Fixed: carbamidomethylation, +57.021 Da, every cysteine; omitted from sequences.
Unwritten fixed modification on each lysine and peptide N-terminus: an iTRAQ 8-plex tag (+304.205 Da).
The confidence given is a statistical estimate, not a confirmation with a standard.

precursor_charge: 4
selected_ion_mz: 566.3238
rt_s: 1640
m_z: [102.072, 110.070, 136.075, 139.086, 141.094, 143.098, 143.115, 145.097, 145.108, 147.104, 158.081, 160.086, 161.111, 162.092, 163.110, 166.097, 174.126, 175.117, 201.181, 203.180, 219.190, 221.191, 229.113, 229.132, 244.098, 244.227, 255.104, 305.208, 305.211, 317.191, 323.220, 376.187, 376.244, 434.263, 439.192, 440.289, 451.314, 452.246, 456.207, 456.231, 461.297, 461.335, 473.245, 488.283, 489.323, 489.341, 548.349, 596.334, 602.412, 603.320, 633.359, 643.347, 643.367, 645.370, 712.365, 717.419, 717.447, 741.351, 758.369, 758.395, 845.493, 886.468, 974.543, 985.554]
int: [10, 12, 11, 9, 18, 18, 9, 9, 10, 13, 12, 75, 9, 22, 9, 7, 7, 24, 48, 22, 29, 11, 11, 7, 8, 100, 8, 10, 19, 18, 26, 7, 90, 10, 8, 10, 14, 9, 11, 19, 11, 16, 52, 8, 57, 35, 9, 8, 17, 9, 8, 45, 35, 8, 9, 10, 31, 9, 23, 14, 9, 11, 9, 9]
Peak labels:
175.117 y1 +R
376.187 y3 +SN
473.245 y4 +P
643.347 y6 +GI
376.244 b1 +A
489.341 b2 +L
602.412 b3 +I
717.447 b4 +D
845.493 b5 +Q
974.543 b6 +E
456.207 y4-NH3
461.335 a2
305.211 cleaved tag
Leading candidate: ALIDQEVKNGIPSNR
Confidence: 90%
Mods: only the fixed ones; Chemical formula: C84[13C]14H168N28[15N]2O30; Calculated monoisotopic mass: 2261.2953 Da; Precursor mass error: -12.9 ppm; Matched intensity: 30%; Backbone bonds with an ion: 10 of 14; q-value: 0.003; From protein: Acyl-protein thioesterase 1 (Lypla1, P97823); Residues whose order the peaks leave open: V7-N9, G10-I11, S13-N14

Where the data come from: This one is from Mus musculus. Sample conditions: material: cultured fibroblast cells; time: 24 h treatment; medium: DMEM with 10% fetal bovine serum; mixed in run: normal NIH-3T3 and Ras-transformed NIH-3T3 cells treated with vehicle (DMSO), geldanamycin, PU-H71 or pochoxime A. Digest: trypsin. Mass spectrometer used: TripleTOF 5600.